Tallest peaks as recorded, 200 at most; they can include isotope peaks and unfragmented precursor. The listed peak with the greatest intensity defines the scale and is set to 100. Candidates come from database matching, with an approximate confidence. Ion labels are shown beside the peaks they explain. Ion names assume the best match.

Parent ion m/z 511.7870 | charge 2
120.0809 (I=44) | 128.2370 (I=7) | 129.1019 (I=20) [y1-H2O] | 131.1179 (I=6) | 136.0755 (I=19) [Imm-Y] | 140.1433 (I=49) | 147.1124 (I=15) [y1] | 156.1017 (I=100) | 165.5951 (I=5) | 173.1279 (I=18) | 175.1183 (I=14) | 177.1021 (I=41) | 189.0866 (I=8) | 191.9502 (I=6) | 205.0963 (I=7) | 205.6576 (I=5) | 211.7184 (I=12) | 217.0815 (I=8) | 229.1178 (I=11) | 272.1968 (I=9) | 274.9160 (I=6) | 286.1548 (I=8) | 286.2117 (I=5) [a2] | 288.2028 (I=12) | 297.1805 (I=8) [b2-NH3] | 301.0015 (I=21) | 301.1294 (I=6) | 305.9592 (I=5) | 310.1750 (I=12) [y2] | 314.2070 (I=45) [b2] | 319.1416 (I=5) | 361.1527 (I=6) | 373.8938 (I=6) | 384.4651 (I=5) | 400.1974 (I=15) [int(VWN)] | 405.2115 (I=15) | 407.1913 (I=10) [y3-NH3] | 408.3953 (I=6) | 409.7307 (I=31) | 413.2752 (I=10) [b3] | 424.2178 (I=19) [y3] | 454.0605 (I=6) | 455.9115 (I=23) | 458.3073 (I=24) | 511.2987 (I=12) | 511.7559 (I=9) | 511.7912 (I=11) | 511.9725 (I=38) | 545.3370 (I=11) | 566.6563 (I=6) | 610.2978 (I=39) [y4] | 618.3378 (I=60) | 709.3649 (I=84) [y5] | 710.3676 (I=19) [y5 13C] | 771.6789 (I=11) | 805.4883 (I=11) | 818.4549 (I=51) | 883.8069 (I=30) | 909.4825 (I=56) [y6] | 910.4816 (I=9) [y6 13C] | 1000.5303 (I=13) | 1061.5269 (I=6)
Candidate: IK[Lactyl]VWNYK
Certainty: very likely
Calculated monoisotopic mass: 1021.5597 Da; Precursor mass error: -0.2 ppm; Explained intensity: 32%; Cleavages seen: 6 of 6; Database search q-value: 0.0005; Precursor neutral mass: 1021.559 Da; Residues whose order the peaks leave open: none

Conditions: Source species: Frankliniella sp. BIOUG14947-G11. Sample details: material: whole insect; extract: anti-lactyllysine immunoaffinity enrichment. The peptides come from proteins digested with trypsin. The peptide ions were fragmented by HCD; the mass spectrometer was Q Exactive HF.